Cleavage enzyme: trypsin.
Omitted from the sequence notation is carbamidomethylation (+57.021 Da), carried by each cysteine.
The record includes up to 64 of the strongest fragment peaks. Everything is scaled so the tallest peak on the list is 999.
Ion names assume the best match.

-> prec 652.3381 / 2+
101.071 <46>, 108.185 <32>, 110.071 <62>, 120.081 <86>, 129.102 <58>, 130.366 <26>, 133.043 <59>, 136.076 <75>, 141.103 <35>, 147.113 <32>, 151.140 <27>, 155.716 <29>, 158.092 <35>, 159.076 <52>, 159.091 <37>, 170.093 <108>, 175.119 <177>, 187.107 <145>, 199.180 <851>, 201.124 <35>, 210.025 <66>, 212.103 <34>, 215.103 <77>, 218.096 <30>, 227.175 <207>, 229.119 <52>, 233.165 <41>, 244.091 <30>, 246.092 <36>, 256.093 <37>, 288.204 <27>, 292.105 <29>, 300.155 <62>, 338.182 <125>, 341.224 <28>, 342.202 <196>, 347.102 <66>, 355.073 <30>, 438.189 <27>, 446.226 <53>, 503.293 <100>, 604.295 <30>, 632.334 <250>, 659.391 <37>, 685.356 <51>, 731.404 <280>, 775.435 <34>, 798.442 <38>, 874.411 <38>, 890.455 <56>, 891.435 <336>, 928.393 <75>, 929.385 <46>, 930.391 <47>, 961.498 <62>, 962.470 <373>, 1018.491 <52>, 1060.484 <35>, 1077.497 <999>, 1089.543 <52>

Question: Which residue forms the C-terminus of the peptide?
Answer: The residue is arginine (R).

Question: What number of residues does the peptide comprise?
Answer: It has 11 residues.

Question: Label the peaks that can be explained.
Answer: {"175.119": "y_1 +R", "288.204": "y_2 +L", "503.293": "y_4 +NT", "632.334": "y_5 +E", "731.404": "y_6 +V", "891.435": "y_7 +C", "446.226": "y_7 2+", "962.470": "y_8 +A", "1077.497": "y_9 +D", "227.175": "b_2 +LI", "342.202": "b_3 +D", "158.092": "y_1-NH3", "874.411": "y_7-NH3", "1060.484": "y_9-NH3", "199.180": "a_2", "201.124": "internal ID-CO", "229.119": "internal ID", "244.091": "internal EN", "300.155": "internal IDA", "347.102": "internal DAC", "133.043": "imm. C(cam)"}

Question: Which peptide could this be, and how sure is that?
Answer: LIDACVENTLR
How sure: 0.99
Close rivals: none close

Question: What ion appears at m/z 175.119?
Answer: At m/z 175.119 the ion is y_1, which denotes the last residue (R), charge 1+.

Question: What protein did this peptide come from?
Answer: Phospholipid-transporting ATPase ABCA3 (Abca3, A0A0G2K1Q8, Rattus norvegicus), residues 1490 to 1500.

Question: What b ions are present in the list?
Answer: b2 and b3.